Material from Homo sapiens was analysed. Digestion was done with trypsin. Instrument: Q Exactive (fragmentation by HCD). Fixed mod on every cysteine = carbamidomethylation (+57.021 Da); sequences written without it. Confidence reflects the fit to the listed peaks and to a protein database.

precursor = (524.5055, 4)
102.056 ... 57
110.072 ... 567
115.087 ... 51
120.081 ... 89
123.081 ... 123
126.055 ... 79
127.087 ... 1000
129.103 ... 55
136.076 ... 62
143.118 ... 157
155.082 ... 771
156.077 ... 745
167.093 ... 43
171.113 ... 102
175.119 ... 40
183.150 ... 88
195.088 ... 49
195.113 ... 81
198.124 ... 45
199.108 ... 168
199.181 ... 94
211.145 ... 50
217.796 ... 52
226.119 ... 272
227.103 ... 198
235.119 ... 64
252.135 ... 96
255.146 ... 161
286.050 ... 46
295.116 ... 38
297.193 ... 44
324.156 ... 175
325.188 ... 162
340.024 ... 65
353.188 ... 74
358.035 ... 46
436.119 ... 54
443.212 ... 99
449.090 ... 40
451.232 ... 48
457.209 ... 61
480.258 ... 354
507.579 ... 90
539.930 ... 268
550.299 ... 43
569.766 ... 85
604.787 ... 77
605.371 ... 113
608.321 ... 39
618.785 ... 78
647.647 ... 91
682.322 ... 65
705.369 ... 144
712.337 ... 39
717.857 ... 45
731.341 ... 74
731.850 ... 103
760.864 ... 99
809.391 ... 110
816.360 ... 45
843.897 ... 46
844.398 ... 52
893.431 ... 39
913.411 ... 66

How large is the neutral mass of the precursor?
2093.993 Da [(m/z − 1.00728) × 4].

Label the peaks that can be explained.
156.08: y1 +H, 255.15: y2 +V, 480.26: y4 +PQ, 608.32: y5 +Q, 705.37: y6 +P, 353.19: y6^2, 712.34: y13^2, 760.86: y14^2 +P, 507.58: y14^3, 809.39: y15^2 +P, 539.93: y15^3, 647.65: y18^3 +PPE, 155.08: b2 +GP, 252.14: b3 +P, 127.09: a2, 143.12: internal GL-CO, 167.09: internal HG-CO, 171.11: internal GL, 195.09: internal HG, 195.11: internal PP, 198.12: internal PQ-CO, 199.11: internal PE-CO, 226.12: internal PQ, 227.10: internal PE, 235.12: internal HP, 324.16: internal PPE, 325.19: internal PQV, 451.23: internal PQPQ, 550.30: internal PQPQV, 102.06: Imm-E, 110.07: Imm-H

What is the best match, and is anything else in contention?
GPPPEPPGGLCHGHPQPQVH
ID confidence: 99%

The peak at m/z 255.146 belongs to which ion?
The peak at m/z 255.146 belongs to y2, i.e. the last 2 residues (VH), charge 1+.